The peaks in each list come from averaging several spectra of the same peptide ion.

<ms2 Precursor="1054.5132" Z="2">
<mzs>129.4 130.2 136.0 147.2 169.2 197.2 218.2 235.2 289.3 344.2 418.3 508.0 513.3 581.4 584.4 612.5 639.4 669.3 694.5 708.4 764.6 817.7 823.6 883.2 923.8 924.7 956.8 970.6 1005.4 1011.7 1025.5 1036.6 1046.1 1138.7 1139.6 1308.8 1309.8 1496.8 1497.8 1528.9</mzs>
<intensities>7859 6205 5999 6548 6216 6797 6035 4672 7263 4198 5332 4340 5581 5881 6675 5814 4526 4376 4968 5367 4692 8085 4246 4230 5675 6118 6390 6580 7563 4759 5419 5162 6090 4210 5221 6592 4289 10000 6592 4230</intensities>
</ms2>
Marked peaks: 147.2: y1 +K, 218.2: y2 +A, 289.3: y3 +A, 418.3: y4 +E, 581.4: y5 +Y, 694.5: y6 +L, 823.6: y7 +E, 1025.5: y9 +SD, 513.3: y9²⁺, 1138.7: y10 +I, 1308.8: y12 +GL, 1496.8: y14 +GM, 817.7: y15²⁺ +H, 883.2: y16²⁺ +M, 956.8: y17²⁺ +F, 1005.4: y18²⁺ +P, 197.2: b2 +VP, 344.2: b3 +F, 612.5: b5 +MH, 669.3: b6 +G, 970.6: b9 +MGL, 764.6: b14²⁺, 169.2: a2, 584.4: a5, 1309.8: y12 iso1, 1497.8: y14 iso1
Candidate: VPFMHGMGLISDELYEAAK 99%
PTMs: none
Formula: C95H146N22O28S2
Monoisotopic mass: 2107.0118 Da

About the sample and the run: The sample originates from Zea mays. For these spectra the fragmentation method was HCD. Fragment m/z values are accurate only to about 0.5.